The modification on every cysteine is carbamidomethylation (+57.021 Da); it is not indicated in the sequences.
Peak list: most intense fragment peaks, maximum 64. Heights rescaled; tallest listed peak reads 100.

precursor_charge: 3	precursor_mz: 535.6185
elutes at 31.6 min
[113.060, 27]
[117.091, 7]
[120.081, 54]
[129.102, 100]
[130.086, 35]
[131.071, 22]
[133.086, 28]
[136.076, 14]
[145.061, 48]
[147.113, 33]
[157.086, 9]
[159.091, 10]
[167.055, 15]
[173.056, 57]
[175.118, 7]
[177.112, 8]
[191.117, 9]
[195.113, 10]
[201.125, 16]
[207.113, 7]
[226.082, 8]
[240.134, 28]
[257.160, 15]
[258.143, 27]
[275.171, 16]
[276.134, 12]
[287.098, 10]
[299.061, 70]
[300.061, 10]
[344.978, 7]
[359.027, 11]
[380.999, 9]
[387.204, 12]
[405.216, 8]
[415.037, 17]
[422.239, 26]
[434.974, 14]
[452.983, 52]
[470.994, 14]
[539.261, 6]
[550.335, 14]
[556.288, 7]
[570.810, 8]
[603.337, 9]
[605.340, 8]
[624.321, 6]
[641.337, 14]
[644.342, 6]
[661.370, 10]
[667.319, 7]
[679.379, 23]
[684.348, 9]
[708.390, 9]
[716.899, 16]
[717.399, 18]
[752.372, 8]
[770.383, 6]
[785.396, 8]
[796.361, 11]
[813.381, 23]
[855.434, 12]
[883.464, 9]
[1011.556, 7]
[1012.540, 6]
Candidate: (+43.01)-ENLRQEIEKFQK (0.99)
PTMs: carbamylation on the N-terminus
Elemental formula: C69H113N21O23
Intensity explained: 52%
Backbone bonds with an ion: 11 of 11
Protein: Desmoplakin (DSP, P15924)
Position in protein: 1778-1789
Taxon: Homo sapiens
Neutral mass: 1603.834 Da
Order not shown by the fragments: none
Assigned peaks:
[113.060, 27] ?
[117.091, 7] ?
[120.081, 54] immonium F
[129.102, 100] y1-H2O
[130.086, 35] y1-NH3
[131.071, 22] ?
[133.086, 28] ?
[136.076, 14] ?
[145.061, 48] a1
[147.113, 33] y1
[157.086, 9] ?
[159.091, 10] ?
[167.055, 15] ?
[173.056, 57] b1
[175.118, 7] ?
[177.112, 8] ?
[191.117, 9] ?
[195.113, 10] ?
[201.125, 16] ?
[207.113, 7] ?
[226.082, 8] ?
[240.134, 28] ?
[257.160, 15] y2-H2O
[258.143, 27] y2-NH3
[275.171, 16] y2
[276.134, 12] ?
[287.098, 10] b2
[299.061, 70] ?
[300.061, 10] ?
[344.978, 7] ?
[359.027, 11] ?
[380.999, 9] ?
[387.204, 12] ?
[405.216, 8] y3-NH3
[415.037, 17] ?
[422.239, 26] y3
[434.974, 14] ?
[452.983, 52] ?
[470.994, 14] ?
[539.261, 6] b4-NH3
[550.335, 14] y4
[556.288, 7] b4
[570.810, 8] ?
[603.337, 9] y9 2+
[605.340, 8] ?
[624.321, 6] ?
[641.337, 14] ?
[644.342, 6] ?
[661.370, 10] y5-H2O
[667.319, 7] b5-NH3
[679.379, 23] y5
[684.348, 9] b5
[708.390, 9] y11-NH3 2+
[716.899, 16] y11 2+
[717.399, 18] y11 2+ 13C
[752.372, 8] ?
[770.383, 6] ?
[785.396, 8] ?
[796.361, 11] b6-NH3
[813.381, 23] b6
[855.434, 12] ?
[883.464, 9] ?
[1011.556, 7] ?
[1012.540, 6] ?

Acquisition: The material is from Homo sapiens. Recorded for this sample: material: lung tissue; clinical group: lung squamous cell carcinoma tumor; method: label-free LC-MS/MS, Q Exactive, basic reversed-phase fractionation; fraction: bRPLC fraction 02. Proteins were cut into peptides with trypsin. Fragmentation type: HCD.